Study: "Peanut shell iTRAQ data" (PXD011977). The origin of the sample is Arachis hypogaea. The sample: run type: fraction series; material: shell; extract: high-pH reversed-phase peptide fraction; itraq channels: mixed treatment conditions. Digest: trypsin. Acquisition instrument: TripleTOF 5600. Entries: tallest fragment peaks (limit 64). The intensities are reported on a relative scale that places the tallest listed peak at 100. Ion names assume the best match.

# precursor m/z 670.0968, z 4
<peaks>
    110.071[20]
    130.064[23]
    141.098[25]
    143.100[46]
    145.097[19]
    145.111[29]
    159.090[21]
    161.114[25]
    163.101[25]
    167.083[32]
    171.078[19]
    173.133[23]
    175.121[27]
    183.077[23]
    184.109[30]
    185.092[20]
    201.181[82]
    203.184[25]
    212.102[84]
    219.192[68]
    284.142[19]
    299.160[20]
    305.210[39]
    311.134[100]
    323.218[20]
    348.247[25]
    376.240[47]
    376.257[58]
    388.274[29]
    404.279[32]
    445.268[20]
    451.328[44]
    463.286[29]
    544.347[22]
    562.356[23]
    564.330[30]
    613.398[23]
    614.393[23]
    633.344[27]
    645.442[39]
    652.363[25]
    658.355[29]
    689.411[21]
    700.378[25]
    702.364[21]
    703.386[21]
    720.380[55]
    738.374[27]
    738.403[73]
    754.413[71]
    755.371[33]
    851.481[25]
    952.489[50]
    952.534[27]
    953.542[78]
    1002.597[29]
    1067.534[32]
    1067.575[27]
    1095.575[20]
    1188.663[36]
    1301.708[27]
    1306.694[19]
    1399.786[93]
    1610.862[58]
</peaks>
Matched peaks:
  159.090 W immonium
  323.218 y3²⁺
  376.257 b1
  445.268 b2-H2O
  463.286 b2
  564.330 b3
  633.344 b4-H2O
  700.378 y9²⁺
  720.380 b5-H2O
  738.403 b5
  851.481 b6
  952.534 b7
  1002.597 y6
  1067.534 b8
  1188.663 y7
  1399.786 y9
  1610.862 y11
Best hit: (itraq8)-ASTSSLTDPNPNWSNRPPK(itraq8), confident
Calculated monoisotopic mass: 2676.4081 Da
Error: -18.7 ppm
Backbone bonds with an ion: 11 of 18
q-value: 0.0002
From protein: MORF/ORRM1/DAG-like MORF domain-containing protein (Ahy_B04g069117, A0A444ZBR6)
Position in protein: 72-90
Protein's organism: Arachis hypogaea
Precursor neutral mass: 2676.358 Da